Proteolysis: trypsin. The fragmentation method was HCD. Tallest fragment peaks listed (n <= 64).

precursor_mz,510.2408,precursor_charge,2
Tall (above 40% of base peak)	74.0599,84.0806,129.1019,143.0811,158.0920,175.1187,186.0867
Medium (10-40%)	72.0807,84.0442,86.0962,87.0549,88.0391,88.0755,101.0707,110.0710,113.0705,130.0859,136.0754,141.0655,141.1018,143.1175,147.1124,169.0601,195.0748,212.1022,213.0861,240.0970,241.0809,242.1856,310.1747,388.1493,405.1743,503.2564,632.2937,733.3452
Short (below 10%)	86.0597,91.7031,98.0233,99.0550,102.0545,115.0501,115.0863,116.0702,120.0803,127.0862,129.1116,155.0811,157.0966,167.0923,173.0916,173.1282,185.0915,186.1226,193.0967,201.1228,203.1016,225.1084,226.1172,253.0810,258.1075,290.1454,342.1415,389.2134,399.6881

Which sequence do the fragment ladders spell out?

Precursor record: m/z 510.2408 | charge 2+ | neutral mass 1018.467 Da.

Reading the y ions from the C-terminus, with water plus a proton (19.018) as the start:
y1 175.1187: +156.1009 = R
y2 290.1454: +115.0267 = D
y3 389.2134: +99.0680 = V
y4 503.2564: +114.0430 = N
y5 632.2937: +129.0373 = E
y6 733.3452: +101.0515 = T
Last y ion to MH+: 286.13 = an open gap

From these steps alone: {286.13}TENVDR.

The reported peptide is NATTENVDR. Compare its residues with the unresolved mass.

286.13 = NAT (calculated 286.128)
Calculated mass 1018.468 Da; observed 1018.467 Da.

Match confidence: 99%
Fragment assignments: 72.0807 imm. V, 74.0599 imm. T, 84.0442 imm. E-H2O, 87.0549 a(1), 88.0391 imm. D, 102.0545 imm. E, 129.1116 imm. R, 158.0920 a(2), 169.0601 b(2)-NH3, 175.1187 y(1), 186.0867 b(2), 290.1454 y(2), 389.2134 y(3), 503.2564 y(4), 632.2937 y(5), 733.3452 y(6)